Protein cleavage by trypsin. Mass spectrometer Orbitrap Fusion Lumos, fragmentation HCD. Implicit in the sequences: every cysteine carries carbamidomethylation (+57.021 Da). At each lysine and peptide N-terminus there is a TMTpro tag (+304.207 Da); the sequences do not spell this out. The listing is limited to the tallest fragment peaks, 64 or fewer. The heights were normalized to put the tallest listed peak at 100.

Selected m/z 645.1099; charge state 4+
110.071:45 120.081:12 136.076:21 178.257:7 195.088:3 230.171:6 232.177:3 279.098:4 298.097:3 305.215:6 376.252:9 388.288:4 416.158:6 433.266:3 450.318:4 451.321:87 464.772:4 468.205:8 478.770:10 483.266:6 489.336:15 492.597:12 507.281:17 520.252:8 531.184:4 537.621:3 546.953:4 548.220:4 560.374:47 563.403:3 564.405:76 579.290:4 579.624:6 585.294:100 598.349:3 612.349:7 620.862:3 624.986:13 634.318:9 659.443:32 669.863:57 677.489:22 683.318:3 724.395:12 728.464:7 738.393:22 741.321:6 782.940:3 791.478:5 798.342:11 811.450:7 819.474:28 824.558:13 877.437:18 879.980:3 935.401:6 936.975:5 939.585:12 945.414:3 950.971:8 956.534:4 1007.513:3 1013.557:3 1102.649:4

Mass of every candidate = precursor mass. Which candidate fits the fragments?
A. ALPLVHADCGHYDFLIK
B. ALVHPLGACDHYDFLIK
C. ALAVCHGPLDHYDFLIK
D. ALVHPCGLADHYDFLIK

C, that is, ALAVCHGPLDHYDFLIK.

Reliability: 99%
Fragment annotation: imm. H at 110.071 | imm. F at 120.081 | imm. Y at 136.076 | internal HG at 195.088 | internal YD at 279.098 | internal CH at 298.097 | whole tag at 305.215 | b1 at 376.252 | internal DHY at 416.158 | y1 at 451.321 | internal AVCH at 468.205 | b6²⁺ at 478.770 | b2 at 489.336 | b11³⁺ at 492.597 | b7²⁺ at 507.281 | internal DHYD at 531.184 | b12³⁺ at 546.953 | b3 at 560.374 | y2 at 564.405 | b13³⁺ at 585.294 | b9²⁺ at 612.349 | b14³⁺ at 634.318 | b4 at 659.443 | b10²⁺ at 669.863 | y3 at 677.489 | b11²⁺ at 738.393 | internal PLDHYD at 741.321 | y10²⁺ at 782.940 | a5 at 791.478 | y11²⁺ at 811.450 | b5 at 819.474 | y4 at 824.558 | b13²⁺ at 877.437 | y12²⁺ at 879.980 | y5 at 939.585 | b14²⁺ at 950.971 | b6 at 956.534 | b15²⁺ at 1007.513 | b7 at 1013.557 | y6 at 1102.649